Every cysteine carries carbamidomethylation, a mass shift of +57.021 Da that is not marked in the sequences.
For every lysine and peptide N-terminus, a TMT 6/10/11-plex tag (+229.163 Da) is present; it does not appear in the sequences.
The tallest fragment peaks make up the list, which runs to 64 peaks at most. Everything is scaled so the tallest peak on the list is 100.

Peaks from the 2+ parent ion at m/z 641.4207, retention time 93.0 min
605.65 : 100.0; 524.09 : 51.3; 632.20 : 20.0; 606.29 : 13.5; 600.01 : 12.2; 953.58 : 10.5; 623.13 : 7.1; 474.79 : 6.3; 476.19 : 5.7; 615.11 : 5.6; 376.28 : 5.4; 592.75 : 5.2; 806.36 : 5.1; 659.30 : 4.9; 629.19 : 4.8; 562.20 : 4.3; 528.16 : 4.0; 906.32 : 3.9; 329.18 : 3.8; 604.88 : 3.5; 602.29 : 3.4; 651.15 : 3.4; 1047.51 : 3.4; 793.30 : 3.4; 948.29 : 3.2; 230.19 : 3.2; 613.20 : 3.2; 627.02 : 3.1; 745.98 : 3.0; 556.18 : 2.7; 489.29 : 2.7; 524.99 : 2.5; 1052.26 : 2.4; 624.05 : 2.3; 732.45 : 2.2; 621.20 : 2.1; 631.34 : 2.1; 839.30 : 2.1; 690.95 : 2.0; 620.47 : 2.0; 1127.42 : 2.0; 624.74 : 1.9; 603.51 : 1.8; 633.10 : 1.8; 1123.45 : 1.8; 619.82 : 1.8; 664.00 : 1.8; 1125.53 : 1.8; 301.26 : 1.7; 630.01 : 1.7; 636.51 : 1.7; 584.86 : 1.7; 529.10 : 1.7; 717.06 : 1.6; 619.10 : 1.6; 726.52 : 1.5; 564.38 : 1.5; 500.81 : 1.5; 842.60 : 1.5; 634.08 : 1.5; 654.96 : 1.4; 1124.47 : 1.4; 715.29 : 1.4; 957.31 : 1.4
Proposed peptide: VFFGLLK
How sure: almost certain, 99%
Close rivals: -
Formula: C59[13C]8H106N10[15N]2O12 | Mass error: +0.5 ppm | Intensity explained: 25% | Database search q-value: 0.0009 | Protein: Transcription initiation factor TFIID subunit 5 (Taf5, Q8C092) | Location: 373-379 | Protein's organism: Mus musculus | Neutral mass: 1280.827 Da
Peak assignments:
m/z 329.18: b1
m/z 376.28: y1
m/z 476.19: b2
m/z 489.29: y2
m/z 602.29: y3
m/z 606.29: b3-NH3
m/z 623.13: b3
m/z 624.05: b3 isotope
m/z 632.20: p-H2O++
m/z 659.30: y4
m/z 793.30: b5
m/z 806.36: y5
m/z 906.32: b6
m/z 953.58: y6

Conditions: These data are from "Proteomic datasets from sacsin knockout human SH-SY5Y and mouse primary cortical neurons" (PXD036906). Species: Mus musculus. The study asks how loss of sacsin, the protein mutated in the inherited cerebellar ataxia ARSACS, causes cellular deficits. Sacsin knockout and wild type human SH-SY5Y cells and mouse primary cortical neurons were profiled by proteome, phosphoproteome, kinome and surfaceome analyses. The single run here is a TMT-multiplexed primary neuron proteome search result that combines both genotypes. Proteolysis: trypsin. Which fragmentation method? CID. Expect fragment mass errors of up to 0.5 m/z.